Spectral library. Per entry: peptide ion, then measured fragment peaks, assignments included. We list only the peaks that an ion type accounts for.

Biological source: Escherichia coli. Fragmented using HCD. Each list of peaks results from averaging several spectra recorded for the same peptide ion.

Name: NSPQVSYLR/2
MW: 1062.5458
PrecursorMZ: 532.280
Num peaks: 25
136.076 28 imm Y
157.097 8 int. SP-CO
158.092 21 y1-NH3
167.081 22 int. SP-H2O
174.087 72 a2
175.119 94 y1
185.092 5 int. SP
187.108 5 int. VS
198.124 23 int. PQ-CO
202.082 25 b2
226.119 97 int. PQ
271.176 20 y2-NH3
282.108 5 b3-NH3
288.203 14 y2
325.187 16 int. PQV
374.211 14 y6-H2O++
423.230 25 y7-NH3++
431.743 49 y7++
451.266 14 y3
538.299 73 y4
637.367 100 y5
747.415 6 y6-H2O
748.400 24 y6-NH3
765.425 53 y6
862.479 62 y7
Confidence: very high, 99%

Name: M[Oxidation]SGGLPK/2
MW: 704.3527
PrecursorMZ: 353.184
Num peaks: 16
104.053 13 imm M
129.102 52 y1-H2O
130.087 16 y1-NH3
147.113 27 y1
207.079 8 a2
226.155 17 y2-H2O
235.075 5 b2
244.166 100 y2
270.661 31 y6-H2O++
321.184 12 parent-CH4SO++
344.671 5 parent-NH3++
357.250 8 y3
398.203 6 b5-CH4SO
414.272 15 y4
471.294 19 y5
558.330 13 y6
Confidence: very high, 99%